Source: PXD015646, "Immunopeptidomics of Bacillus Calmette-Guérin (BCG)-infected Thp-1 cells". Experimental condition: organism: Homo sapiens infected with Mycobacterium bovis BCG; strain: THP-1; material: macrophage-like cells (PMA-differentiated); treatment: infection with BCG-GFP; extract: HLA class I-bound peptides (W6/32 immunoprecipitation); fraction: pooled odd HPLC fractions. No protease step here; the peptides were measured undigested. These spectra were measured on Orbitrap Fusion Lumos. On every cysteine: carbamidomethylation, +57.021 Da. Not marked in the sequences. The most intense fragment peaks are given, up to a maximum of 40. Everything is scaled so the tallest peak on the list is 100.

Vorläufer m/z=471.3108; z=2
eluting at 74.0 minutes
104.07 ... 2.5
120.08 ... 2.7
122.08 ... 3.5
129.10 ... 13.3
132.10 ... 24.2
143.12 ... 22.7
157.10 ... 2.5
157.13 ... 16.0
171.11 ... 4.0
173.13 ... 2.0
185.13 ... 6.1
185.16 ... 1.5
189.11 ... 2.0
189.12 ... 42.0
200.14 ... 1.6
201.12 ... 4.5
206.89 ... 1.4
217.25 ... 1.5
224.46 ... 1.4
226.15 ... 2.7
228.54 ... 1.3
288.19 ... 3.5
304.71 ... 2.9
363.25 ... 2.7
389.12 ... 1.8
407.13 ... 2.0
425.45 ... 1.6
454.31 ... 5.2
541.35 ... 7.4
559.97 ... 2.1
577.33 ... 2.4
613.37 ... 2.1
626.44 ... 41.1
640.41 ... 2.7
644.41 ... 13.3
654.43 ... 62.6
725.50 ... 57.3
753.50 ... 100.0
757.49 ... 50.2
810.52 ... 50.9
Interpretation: ALLRSLVGL [0.99]
Modified residues: none | Theoretical neutral mass: 940.6070 Da | Protein match: Protein AATF (AATF, Q9NY61)
Annotated peaks: 129.10: int(VG-CO), 132.10: y1, 157.10: int(VG), 157.13: a2, 171.11: y2-H2O, 173.13: int(SL-CO), 185.13: b2, 189.12: y2, 201.12: int(SL), 288.19: y3, 454.31: b4, 541.35: b5, 626.44: a6, 644.41: y6, 654.43: b6, 725.50: a7, 753.50: b7, 757.49: y7, 810.52: b8